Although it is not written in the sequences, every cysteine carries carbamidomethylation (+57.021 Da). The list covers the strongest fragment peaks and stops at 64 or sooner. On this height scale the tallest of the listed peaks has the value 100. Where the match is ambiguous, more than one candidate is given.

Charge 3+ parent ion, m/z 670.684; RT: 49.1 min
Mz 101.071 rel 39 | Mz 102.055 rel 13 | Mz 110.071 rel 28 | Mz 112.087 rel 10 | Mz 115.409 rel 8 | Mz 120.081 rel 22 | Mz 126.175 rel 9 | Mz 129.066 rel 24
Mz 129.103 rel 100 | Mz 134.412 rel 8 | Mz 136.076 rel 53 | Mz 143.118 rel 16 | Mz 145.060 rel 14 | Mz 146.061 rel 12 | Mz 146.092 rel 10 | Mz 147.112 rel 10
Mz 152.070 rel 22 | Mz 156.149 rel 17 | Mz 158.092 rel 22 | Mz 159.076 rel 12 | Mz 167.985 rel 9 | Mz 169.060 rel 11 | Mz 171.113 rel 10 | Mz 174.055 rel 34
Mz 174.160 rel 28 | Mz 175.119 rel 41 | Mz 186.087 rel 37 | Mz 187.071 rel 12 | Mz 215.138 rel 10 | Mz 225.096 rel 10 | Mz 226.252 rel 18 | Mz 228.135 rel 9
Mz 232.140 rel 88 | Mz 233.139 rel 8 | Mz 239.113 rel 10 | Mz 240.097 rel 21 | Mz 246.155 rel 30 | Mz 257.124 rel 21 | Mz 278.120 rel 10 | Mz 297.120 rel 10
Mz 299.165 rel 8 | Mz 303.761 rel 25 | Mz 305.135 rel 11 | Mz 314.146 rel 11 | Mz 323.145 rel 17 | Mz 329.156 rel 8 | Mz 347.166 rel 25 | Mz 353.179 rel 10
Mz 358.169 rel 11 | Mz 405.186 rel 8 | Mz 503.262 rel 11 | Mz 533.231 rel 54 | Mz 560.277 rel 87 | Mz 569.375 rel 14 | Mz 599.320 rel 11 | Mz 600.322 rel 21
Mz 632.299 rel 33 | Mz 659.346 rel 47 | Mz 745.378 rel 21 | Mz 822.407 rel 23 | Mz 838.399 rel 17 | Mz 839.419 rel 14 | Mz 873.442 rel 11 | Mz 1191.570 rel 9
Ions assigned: 175.12 -> y1 +R | 232.14 -> y2 +G | 347.17 -> y3 +N[Deamidated] | 533.23 -> y5 +GE | 632.30 -> y6 +V | 745.38 -> y7 +L | 873.44 -> y8 +Q | 186.09 -> b2 +GQ | 314.15 -> b3 +Q | 329.16 -> y3-18 | 169.06 -> b2-17 | 297.12 -> b3-17 | 822.41 -> b8-17 | 158.09 -> a2 | 101.07 -> immonium Q | 102.06 -> immonium E | 112.09 -> immonium R-17
ID: GQQAQQVVGIQQLVGEN[Deamidated]GR [0.99]
Elemental formula: C83H140N28O30
Calculated monoisotopic mass: 2009.0290 Da
Matched intensity: 33%
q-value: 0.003
From protein: Fat-body protein 1 (Fbp1, Q04691)
Protein positions: 927-945
Taxon: Drosophila melanogaster
Measured neutral mass: 2009.030 Da

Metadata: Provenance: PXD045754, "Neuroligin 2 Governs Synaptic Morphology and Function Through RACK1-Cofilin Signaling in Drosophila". The origin of the sample is Drosophila melanogaster. For digestion, trypsin was used. Mass spectrometer Q Exactive, fragmentation HCD.